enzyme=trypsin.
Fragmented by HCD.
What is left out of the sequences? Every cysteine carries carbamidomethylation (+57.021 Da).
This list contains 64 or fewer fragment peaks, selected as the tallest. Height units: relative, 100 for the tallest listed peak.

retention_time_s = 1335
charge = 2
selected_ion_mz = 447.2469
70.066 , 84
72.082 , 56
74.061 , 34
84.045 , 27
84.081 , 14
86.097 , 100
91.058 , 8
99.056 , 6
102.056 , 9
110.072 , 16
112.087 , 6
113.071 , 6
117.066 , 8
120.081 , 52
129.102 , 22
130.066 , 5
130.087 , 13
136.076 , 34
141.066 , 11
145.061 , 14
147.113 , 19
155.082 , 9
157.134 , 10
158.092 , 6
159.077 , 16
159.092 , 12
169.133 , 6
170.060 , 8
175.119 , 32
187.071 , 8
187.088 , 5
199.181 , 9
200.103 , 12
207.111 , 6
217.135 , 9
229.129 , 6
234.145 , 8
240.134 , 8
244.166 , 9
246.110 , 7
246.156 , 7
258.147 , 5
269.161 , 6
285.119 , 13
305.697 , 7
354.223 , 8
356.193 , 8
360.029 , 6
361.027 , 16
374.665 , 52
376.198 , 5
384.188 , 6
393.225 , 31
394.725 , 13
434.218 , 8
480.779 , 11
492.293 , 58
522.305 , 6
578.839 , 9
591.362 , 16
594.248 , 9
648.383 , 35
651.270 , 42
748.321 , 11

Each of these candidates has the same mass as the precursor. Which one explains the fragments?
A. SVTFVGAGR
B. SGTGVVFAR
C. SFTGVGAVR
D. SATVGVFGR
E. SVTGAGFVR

It is B, SGTGVVFAR. How many b and y ions does each candidate match? 1 for A, 8 for B, 1 for C, 2 for D and 1 for E.

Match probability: 0.99
Fragment assignments:
72.082: imm. V
74.061: imm. T
112.087: imm. R-NH3
117.066: a2+
120.081: imm. F
145.061: b2+
158.092: y1-NH3+
175.119: y1+
229.129: y2-NH3+
240.134: TGV-H2O internal
246.110: b3+
246.156: y2+
258.147: TGV internal
285.119: b4-H2O+
376.198: y3-NH3+
384.188: b5-H2O+
393.225: y3+
394.725: y8-H2O++
492.293: y4+
591.362: y5+
648.383: y6+
Another precursor seems to contribute: FPGCMAGR, charge 2, m/z 448.20; its peaks: y4+ 434.218, y5+ 594.248, y6+ 651.270, y7+ 748.321